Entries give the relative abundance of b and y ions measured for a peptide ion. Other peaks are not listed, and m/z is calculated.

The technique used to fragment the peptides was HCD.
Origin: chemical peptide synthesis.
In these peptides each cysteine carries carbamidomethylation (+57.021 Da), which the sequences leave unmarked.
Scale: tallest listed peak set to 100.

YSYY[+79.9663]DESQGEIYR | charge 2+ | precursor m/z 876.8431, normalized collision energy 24
175.119=20% = y1,
251.103=15% = b2,
338.182=30% = y2,
414.166=4% = b3,
451.266=29% = y3,
580.309=10% = y4,
637.330=53% = y5,
657.196=27% = b4,
751.795=100% = y11(2+),
765.389=25% = y6,
772.223=20% = b5,
795.311=28% = y12(2+),
852.421=55% = y7,
901.265=13% = b6,
981.464=28% = y8,
1096.491=52% = y9,
1116.356=6% = b8,
1302.420=3% = b10,
1339.520=45% = y10,
1415.504=5% = b11,
1502.583=15% = y11

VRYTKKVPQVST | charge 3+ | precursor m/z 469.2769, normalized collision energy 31
120.066=64% = y1,
207.098=54% = y2,
256.177=6% = b2,
324.695=2% = b5(2+),
388.742=20% = b6(2+),
438.277=41% = b7(2+),
486.803=7% = b8(2+),
494.295=13% = y9(2+),
520.288=8% = b4,
550.832=100% = b9(2+),
600.367=87% = b10(2+),
643.883=20% = b11(2+),
648.383=19% = b5,
776.478=10% = b6,
875.546=21% = b7

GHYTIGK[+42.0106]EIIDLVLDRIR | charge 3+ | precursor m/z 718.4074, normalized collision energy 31
175.119=5% = y1,
195.088=55% = b2,
222.656=9% = y3(2+),
358.151=16% = b3,
442.787=15% = y7(2+),
444.304=10% = y3,
459.199=5% = b4,
572.283=1% = b5,
613.385=4% = y10(2+),
677.906=4% = y11(2+),
762.959=5% = y12(2+),
791.470=40% = y13(2+),
848.012=27% = y14(2+),
884.568=9% = y7,
898.536=69% = y15(2+),
928.452=3% = b8,
980.067=100% = y16(2+),
1269.647=1% = b11

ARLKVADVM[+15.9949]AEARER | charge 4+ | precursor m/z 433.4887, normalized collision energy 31
175.119=28% = y1,
228.146=20% = b2,
235.166=8% = b4(2+),
266.154=95% = y4(2+),
284.700=46% = b5(2+),
304.162=5% = y2,
320.219=23% = b6(2+),
326.499=5% = y8(3+),
330.675=3% = y5(2+),
341.230=12% = b3,
366.193=29% = y6(2+),
377.732=32% = b7(2+),
427.266=11% = b8(2+),
439.711=49% = y7(2+),
469.325=100% = b4,
489.245=54% = y8(2+),
500.784=3% = b9(2+),
531.300=6% = y4,
536.303=3% = b10(2+),
546.759=65% = y9(2+),
568.393=18% = b5,
582.277=86% = y10(2+),
600.824=5% = b11(2+),
631.812=11% = y11(2+),
639.430=9% = b6,
754.457=9% = b7

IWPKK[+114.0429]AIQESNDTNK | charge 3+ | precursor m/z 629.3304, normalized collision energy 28
147.113=2% = y1,
261.156=2% = y2,
300.171=18% = b2,
362.203=3% = y3,
477.230=1% = y4,
591.273=2% = y5,
678.305=5% = y6,
681.336=2% = y11(2+),
745.384=4% = y12(2+),
793.910=100% = y13(2+),
807.348=7% = y7,
838.493=2% = b6,
886.950=5% = y14(2+),
935.406=6% = y8,
1048.491=2% = y9,
1119.528=3% = y10,
1361.666=1% = y11